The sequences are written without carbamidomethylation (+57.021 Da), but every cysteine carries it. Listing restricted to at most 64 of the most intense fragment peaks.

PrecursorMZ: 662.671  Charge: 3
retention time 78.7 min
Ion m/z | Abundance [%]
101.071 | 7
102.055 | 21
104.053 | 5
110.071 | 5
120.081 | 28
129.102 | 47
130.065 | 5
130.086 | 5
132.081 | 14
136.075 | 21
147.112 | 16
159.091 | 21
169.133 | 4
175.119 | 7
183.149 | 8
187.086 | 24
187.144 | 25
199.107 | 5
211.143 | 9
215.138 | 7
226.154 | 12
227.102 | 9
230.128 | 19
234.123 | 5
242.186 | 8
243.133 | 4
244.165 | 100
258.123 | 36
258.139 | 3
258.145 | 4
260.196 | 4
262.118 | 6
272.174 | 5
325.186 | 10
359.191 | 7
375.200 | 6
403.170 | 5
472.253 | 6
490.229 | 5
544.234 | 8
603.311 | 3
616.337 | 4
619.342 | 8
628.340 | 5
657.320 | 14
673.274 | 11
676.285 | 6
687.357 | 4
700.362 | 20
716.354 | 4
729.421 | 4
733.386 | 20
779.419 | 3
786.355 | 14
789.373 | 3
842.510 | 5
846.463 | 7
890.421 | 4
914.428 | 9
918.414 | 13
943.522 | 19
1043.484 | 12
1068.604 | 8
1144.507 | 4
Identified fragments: [(147.112, "y(1) +K"), (244.165, "y(2) +P"), (359.191, "y(3) +D"), (619.342, "y(5) +FL"), (733.386, "y(6) +N"), (846.463, "y(7) +L"), (943.522, "y(8) +P"), (258.123, "b(2) +AW"), (628.340, "b(5) +LKE"), (914.428, "b(9)"), (1043.484, "b(10) +E"), (129.102, "y(1)-H2O"), (130.086, "y(1)-NH3"), (226.154, "y(2)-H2O"), (716.354, "y(6)-NH3"), (230.128, "a(2)"), (183.149, "internal PL-CO"), (199.107, "internal EP-CO"), (211.143, "internal PL"), (227.102, "internal EP"), (234.123, "internal NF-CO"), (242.186, "internal LK"), (258.145, "internal KE"), (262.118, "internal NF"), (325.186, "internal PLN"), (375.200, "internal LNF"), (472.253, "internal PLNF"), (490.229, "internal NFLD"), (700.362, "internal PLNFLD"), (102.055, "immonium E"), (120.081, "immonium F"), (159.091, "immonium W")]
Peptide: AWLKEGGGDEPLNFLDPK
P(correct): 99%
Mods: none | Backbone bonds with an ion: 10 of 17 | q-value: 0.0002 | Species: Homo sapiens | Neutral mass: 1984.991 Da | Stretches of unproven order: A1-W2, L3-E5, G6-D9, F14-L15

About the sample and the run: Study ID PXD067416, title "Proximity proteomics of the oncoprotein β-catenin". In terms of species, the sample is from Homo sapiens. Conditions of this sample: strain: HEK293T; material: cells, streptavidin pull-down of biotinylated proteins; treatment: biotin; dose: 500 µM biotin; time: 3 h biotin labelling; medium: DMEM with 10% fetal bovine serum. Cleavage enzyme: trypsin. Acquisition: HCD on LTQ Orbitrap Velos.